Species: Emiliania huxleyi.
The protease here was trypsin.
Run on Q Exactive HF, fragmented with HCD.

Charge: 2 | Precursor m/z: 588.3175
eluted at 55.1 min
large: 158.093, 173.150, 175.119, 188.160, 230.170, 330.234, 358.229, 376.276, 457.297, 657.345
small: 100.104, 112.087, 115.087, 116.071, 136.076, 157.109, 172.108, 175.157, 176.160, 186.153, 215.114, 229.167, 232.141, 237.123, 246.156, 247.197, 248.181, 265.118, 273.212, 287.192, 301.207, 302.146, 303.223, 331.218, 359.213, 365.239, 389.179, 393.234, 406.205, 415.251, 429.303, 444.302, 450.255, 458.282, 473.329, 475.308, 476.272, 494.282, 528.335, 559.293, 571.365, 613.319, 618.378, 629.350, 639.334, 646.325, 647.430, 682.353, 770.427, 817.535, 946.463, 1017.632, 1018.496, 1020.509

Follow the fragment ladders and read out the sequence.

The 2+ precursor ion, m/z 588.3175, has neutral mass 1174.620 Da.

y ladder from the C-terminus, baseline water + proton = 19.018:
y1 175.119: +156.101 = R
y2 232.141: +57.022 = G
y4 406.205: +174.064 = possibly S + S
y6 682.353: +276.148 = a gap, perhaps L/I + Y
End of the y ladder to MH+: 493.27 = a gap, perhaps T + Y, after taking off the terminal +229.16

We read the b series from the N-terminus, starting from a proton (1.007):
b1 393.234: +392.227 = Y with the terminal +229.16
b2 494.282: +101.048 = T
b3 657.345: +163.063 = Y
b4 770.427: +113.082 = L/I

Sequence with mass gaps: (+229.16)-YTYL<174.064>GR. Leu and Ile weigh the same, so both are written L.

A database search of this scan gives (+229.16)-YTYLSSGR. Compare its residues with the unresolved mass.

174.064 = SS (calculated 174.064)
Total: 1174.619 Da calculated, 1174.620 Da from the precursor.

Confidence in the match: secure, 99%
Peak labels: R-NH3 immonium 112.087, Y immonium 136.076, y1-H2O 157.109, y1-NH3 158.093, y1 175.119, y2-NH3 215.114, cleaved tag 230.170, y2 232.141, y3-NH3 302.146, a1 365.239, y4-NH3 389.179, b1 393.234, y4 406.205, b2-H2O 476.272, b2 494.282, a3 629.350, b3-H2O 639.334, b3 657.345, y6 682.353, b4 770.427